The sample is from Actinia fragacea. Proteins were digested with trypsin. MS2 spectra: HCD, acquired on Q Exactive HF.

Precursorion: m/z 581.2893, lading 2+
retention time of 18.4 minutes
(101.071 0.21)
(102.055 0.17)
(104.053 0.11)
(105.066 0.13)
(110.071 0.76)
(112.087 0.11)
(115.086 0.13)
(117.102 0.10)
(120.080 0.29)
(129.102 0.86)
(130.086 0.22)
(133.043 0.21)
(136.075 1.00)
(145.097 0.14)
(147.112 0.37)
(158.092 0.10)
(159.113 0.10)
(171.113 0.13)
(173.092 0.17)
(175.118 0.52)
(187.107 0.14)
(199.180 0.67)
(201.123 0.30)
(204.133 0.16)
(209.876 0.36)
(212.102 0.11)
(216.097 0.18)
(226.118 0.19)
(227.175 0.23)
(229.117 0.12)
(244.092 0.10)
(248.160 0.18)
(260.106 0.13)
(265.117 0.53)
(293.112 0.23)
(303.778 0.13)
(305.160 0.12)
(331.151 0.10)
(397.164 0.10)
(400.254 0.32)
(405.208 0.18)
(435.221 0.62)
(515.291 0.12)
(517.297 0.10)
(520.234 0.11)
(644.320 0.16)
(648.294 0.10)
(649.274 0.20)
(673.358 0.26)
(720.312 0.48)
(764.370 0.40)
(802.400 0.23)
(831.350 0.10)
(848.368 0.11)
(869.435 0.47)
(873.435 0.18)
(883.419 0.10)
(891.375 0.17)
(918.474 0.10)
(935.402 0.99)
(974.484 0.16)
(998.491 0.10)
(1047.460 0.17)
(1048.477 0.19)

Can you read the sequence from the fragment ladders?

For precursor m/z 581.2893 and charge 2+: neutral mass 1160.564 Da.

We read the y series from the C-terminus, starting from water plus a proton (19.018):
y1 175.118: +156.100 = R
y3 405.208: +230.090 = a gap that could be E + T, or M + V
y4 520.234: +115.026 = D
y5 649.274: +129.040 = E
y6 720.312: +71.038 = A
y7 848.368: +128.056 = Q
y8 935.402: +87.034 = S
y9 1048.477: +113.075 = L/I
Gap between the last y ion and the whole peptide (MH+): 113.09 = L/I

Combined: LLSQAED(230.090 Da)R. These steps give only the mass of each gap. Any L could be I.

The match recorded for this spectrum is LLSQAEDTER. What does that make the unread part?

Gap 230.090 -> TE (230.090)
Total: 1160.567 Da calculated, 1160.564 Da from the precursor.

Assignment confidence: very high
Assigned peaks: 935.402 -> y8, 199.180 -> a2, 175.118 -> y1, 720.312 -> y6, 227.175 -> b2, 101.071 -> immonium Q, 649.274 -> y5, 1048.477 -> y9, 405.208 -> y3, 102.055 -> immonium E, 520.234 -> y4, 112.087 -> immonium R-17, 848.368 -> y7, 158.092 -> y1-17, 831.350 -> y7-17